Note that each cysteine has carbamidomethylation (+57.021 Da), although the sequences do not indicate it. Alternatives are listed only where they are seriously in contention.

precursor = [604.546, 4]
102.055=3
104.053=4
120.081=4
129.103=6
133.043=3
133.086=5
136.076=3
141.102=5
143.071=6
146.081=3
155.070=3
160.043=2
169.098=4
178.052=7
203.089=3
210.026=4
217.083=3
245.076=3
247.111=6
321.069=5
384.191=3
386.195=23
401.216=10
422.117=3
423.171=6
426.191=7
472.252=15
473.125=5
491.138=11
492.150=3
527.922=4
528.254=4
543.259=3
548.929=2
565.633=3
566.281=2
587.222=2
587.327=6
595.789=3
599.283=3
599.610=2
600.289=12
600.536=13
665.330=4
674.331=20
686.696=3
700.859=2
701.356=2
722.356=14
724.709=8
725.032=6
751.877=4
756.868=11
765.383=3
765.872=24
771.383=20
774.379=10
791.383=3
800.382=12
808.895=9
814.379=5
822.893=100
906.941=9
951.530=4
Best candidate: DEMRLELQRSANSNPAMAPRE
Assignment confidence: 90%
PTMs: none | Formula: C97H163N33O35S2 | Monoisotopic mass: 2414.1431 Da | Share of listed intensity explained: 61% | Cleavages seen: 9 of 20 | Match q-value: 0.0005 | Protein's organism: Homo sapiens | Residues whose order the peaks leave open: D1-E2, M3-A11, P19-E21
Peak labels: 102.055 -> Imm-E; 104.053 -> Imm-M; 141.102 -> int(PA-CO); 169.098 -> int(PA); 217.083 -> a2; 245.076 -> b2; 384.191 -> y3-NH3; 386.195 -> y7 2+; 401.216 -> y3; 472.252 -> y4; 548.929 -> b14 3+; 600.289 -> p-NH3 4+; 600.536 -> p-NH3 4+ 13C; 665.330 -> b11 2+; 674.331 -> y6; 722.356 -> b12 2+; 756.868 -> b13-H2O 2+; 765.872 -> b13 2+; 771.383 -> y7; 814.379 -> b14-NH3 2+; 822.893 -> b14 2+; 906.941 -> b16 2+

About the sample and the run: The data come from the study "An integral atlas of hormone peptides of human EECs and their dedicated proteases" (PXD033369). The biological source of the sample is Homo sapiens. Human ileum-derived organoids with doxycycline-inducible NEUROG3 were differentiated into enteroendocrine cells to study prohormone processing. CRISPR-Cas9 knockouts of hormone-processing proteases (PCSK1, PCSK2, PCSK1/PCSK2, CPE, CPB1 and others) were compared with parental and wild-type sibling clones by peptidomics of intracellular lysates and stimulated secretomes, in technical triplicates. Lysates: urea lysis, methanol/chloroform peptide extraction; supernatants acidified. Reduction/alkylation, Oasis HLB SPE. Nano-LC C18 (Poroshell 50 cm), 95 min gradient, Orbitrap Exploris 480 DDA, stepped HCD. Recorded for this sample: genotype: wild type. Undigested sample; no protease applied. Spectrometer: Orbitrap Exploris 480.